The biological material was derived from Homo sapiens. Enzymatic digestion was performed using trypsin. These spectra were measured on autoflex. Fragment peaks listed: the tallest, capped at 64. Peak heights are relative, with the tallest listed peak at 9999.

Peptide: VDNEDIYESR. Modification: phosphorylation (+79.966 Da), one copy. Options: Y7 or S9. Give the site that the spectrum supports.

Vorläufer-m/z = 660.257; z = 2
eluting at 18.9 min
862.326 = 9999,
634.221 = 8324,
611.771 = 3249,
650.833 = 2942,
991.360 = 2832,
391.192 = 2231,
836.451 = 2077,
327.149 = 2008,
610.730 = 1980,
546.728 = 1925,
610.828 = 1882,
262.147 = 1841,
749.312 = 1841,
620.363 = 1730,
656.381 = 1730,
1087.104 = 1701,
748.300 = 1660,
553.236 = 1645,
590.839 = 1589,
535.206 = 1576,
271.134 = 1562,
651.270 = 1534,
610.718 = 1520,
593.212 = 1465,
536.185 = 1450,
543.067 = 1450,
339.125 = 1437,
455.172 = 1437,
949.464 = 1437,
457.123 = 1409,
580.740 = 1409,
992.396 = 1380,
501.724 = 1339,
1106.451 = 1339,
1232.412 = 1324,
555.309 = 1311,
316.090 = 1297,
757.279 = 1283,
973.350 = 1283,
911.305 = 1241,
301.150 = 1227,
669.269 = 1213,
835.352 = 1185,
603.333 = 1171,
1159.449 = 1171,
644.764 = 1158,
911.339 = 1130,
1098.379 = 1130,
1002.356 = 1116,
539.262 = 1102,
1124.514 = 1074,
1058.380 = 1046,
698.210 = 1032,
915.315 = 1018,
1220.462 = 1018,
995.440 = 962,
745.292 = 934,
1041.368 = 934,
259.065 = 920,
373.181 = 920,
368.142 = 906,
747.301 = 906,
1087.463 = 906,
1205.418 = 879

Placement on Y7 fits y2 at 262.147, y3 at 391.192 and b8 at 1058.380; placement on S9 does not. The modification is on Y7: VDNEDIY(+79.97)ESR.

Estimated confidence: 98%
Fragment matches: y6 at 862.326 | y4 at 634.221 | y7 at 991.360 | y3 at 391.192 | y9++ at 610.730 | y2 at 262.147 | y7-H2O at 973.350 | b7-H2O at 911.305 | a3 at 301.150 | b6-NH3 at 669.269 | b8 at 1058.380 | y9 at 1220.462 | y3-H2O at 373.181 | y5 at 747.301